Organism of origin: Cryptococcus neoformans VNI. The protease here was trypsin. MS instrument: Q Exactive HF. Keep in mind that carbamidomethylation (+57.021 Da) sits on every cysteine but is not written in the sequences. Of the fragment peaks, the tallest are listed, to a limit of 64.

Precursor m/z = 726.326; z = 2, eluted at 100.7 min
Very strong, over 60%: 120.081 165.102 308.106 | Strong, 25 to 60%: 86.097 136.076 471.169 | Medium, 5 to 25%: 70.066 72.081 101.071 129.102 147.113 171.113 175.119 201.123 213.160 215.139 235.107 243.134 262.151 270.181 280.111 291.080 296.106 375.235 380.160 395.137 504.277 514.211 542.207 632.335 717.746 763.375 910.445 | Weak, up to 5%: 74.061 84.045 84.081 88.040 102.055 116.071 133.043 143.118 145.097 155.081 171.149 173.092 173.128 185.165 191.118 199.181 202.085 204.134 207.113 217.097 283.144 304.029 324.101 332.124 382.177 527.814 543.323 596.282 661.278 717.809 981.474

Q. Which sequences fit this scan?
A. FCYAFMQELSR (secure, 99%)

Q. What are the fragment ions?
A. y1 (175.119); y2 (262.151); y3 (375.235); y4 (504.277); y5 (632.335); y6 (763.375); y7 (910.445); y8 (981.474); b2 (308.106); b3 (471.169); b4 (542.207); a2 (280.111); a4 (514.211); precursor-NH3^2 (717.809); internal-LS-CO (173.128); internal-LS (201.123); internal-YA-CO (207.113); internal-EL-CO (215.139); internal-YA (235.107); internal-EL (243.134); internal-CY-CO (296.106); internal-CY (324.101); internal-YAF (382.177); internal-CYA (395.137); imm(E-H2O) (84.045); imm(L/I) (86.097); imm(Q) (101.071); imm(E) (102.055); imm(F) (120.081); imm(C(cam)) (133.043); imm(Y) (136.076)

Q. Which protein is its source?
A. Glutamate dehydrogenase (CNAG_01577, J9VTK1), residues 130 to 140.

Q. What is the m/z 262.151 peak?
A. m/z 262.151 is labelled y2, which refers to the last 2 residues (SR), charge 1+.

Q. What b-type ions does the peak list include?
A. b2, b3 and b4.